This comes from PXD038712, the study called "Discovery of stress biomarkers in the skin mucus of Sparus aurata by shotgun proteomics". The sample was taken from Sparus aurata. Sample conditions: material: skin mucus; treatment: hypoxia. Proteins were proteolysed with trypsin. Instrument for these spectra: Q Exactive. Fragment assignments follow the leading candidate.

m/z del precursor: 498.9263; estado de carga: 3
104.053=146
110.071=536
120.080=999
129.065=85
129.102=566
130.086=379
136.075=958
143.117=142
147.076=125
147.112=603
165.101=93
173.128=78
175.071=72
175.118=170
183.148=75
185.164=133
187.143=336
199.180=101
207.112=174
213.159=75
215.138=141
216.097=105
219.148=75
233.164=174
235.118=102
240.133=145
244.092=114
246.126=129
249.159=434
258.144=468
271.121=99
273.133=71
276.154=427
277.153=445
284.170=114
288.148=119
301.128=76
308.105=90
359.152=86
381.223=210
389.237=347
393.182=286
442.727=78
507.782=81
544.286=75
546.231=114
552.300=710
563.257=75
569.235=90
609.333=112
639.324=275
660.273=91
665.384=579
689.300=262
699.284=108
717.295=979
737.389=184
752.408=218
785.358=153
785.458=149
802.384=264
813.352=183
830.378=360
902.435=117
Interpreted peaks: 104.053 immonium M, 129.102 y1-H2O, 130.086 y1-NH3, 136.075 immonium Y, 147.112 y1, 216.097 internal EN-CO, 244.092 internal EN, 249.159 internal IY-CO, 258.144 y2-H2O, 271.121 b2-NH3, 276.154 y2, 277.153 internal IY, 288.148 b2, 359.152 b6++, 381.223 y6-NH3++, 389.237 y3, 546.231 b4, 552.300 y4, 660.273 b5, 665.384 y5, 689.300 a6, 699.284 b6-H2O, 717.295 b6, 802.384 a7, 813.352 b7-NH3, 830.378 b7
Candidates: {"MREENGLIYIEK": "almost certain, 99%"}
Precursor mass error: +1.5 ppm | Protein match: Glutamine synthetase (LOC115592361, A0A671YVC0) | Location: 261-272 | Protein's organism: Sparus aurata | Observed mass: 1493.757 Da | Stretches of unproven order: M1-R2